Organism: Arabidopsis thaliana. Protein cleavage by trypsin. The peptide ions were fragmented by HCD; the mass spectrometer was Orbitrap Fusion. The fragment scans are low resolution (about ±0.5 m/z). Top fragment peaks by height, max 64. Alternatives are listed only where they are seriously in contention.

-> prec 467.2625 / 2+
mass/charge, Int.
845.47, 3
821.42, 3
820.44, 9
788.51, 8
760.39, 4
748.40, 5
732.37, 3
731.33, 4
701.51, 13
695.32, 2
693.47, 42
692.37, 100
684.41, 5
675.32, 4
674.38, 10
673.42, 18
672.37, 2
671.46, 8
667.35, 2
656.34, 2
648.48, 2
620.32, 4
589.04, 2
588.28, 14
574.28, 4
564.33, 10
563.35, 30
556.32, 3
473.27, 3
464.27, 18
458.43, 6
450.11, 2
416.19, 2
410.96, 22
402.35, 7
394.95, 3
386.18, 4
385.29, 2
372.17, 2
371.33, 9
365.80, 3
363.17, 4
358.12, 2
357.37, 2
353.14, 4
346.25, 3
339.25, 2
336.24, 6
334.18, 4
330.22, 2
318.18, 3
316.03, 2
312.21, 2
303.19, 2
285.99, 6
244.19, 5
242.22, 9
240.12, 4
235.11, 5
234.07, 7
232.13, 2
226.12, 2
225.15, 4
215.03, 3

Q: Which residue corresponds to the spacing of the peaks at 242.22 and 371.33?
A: The spacing of 129.11 matches glutamate (E), whose residue mass is 129.04.

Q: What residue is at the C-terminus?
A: It is arginine (R).

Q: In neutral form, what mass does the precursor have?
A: From (m/z − 1.00728) × 2 we get 932.510 Da.

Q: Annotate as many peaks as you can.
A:
232.13: y2 +GR
363.17: y3 +M
464.27: y4 +T
563.35: y5 +V
692.37: y6 +E
820.44: y7 +K
410.96: y7^2
242.22: b2 +LK
371.33: b3 +E
225.15: b2-17
684.41: b6-18
372.17: b3+i
564.33: y5+i
693.47: y6+i
821.42: y7+i

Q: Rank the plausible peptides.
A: LKEVTMGR, 0.99

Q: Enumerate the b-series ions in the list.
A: b2 and b3.

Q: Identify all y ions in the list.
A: y2, y3, y4, y5, y6 and y7.